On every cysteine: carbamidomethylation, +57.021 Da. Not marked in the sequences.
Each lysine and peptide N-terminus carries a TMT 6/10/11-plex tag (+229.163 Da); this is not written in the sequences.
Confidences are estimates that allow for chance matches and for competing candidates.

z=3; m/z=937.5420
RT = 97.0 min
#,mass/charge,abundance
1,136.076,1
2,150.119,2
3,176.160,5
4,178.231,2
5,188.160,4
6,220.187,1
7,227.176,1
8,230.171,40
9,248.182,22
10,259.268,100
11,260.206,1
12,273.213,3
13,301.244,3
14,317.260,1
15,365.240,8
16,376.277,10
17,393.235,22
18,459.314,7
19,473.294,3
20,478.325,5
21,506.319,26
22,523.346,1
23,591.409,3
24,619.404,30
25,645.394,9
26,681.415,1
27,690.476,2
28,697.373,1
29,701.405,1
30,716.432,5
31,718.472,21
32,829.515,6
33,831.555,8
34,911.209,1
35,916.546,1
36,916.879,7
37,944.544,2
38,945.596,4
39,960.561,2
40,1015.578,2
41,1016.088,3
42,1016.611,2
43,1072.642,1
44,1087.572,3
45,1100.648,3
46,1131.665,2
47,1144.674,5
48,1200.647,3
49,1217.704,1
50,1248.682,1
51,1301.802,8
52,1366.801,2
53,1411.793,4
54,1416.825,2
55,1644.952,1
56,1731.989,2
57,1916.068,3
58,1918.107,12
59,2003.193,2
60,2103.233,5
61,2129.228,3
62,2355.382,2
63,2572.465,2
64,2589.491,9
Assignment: YLLVINASNIDKDLAWM(+15.99)K - 0.99
Calculated mass: 2809.6021 Da
Precursor error: +0.8 ppm
Cleavages seen: 11 of 17
Species: Bacillus subtilis
Order taken from the database: A7-N9, I10-D13, A15-W16
What each peak is: 376.277 y1 +K; 393.235 b1 +Y; 506.319 b2 +L; 619.404 b3 +L; 718.472 b4 +V; 831.555 b5 +I; 945.596 b6 +N; 1217.704 b9 +ASN; 1918.107 b13; 1016.088 b14^2 +L; 1144.674 b16^2 +AW; 459.314 y2-CH4SO; 645.394 y3-CH4SO; 716.432 y4-CH4SO; 829.515 y5-CH4SO; 944.544 y6-CH4SO; 1301.802 y7-CH4SO; 1416.825 y8-CH4SO; 1916.068 y13-CH4SO; 365.240 a1; 478.325 a2; 591.409 a3; 690.476 a4; 701.405 int IDKD; 136.076 imm(Y); 230.171 tag ion

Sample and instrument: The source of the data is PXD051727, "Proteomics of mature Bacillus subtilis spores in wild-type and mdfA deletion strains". In terms of species, the sample is from Bacillus subtilis PY79. Sample details: strain: PY79; material: mature spores; extract: high pH reversed-phase peptide fraction; fraction: 8. The digesting enzyme was trypsin. Acquired on Orbitrap Fusion.